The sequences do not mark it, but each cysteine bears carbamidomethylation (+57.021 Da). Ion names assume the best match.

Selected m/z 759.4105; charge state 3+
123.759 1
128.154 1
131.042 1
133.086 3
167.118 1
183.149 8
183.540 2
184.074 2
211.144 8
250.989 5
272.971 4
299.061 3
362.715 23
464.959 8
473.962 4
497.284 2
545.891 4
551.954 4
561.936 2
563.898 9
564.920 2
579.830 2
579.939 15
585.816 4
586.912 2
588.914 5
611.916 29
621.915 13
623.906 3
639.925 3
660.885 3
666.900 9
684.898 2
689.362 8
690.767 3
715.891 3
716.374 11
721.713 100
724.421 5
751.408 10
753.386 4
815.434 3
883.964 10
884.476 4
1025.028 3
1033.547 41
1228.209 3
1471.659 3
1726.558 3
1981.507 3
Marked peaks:
- 497.284: y4
- 724.421: y6
- 362.715: y6^2
- 585.816: y10^2
- 715.891: y12^2
- 751.408: y13^2
- 815.434: y14^2
- 883.964: y15^2
- 1033.547: y18^2
- 689.362: y18^3
- 721.713: y19^3
- 211.144: b2
- 1025.028: y18-NH3^2
- 183.149: a2
Proposed sequence: IPPTTHQALFPPHDARPQPR, good
Chemical formula: C103H158N32O27 | Calculated monoisotopic mass: 2275.1974 Da | Protein: Stabilizer of axonemal microtubules 5 (SAXO5, Q8NA69) | Location: 167-186 | Taxon: Homo sapiens

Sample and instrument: Species sampled: Homo sapiens. The protease used was trypsin. The experiment used HCD for fragmentation.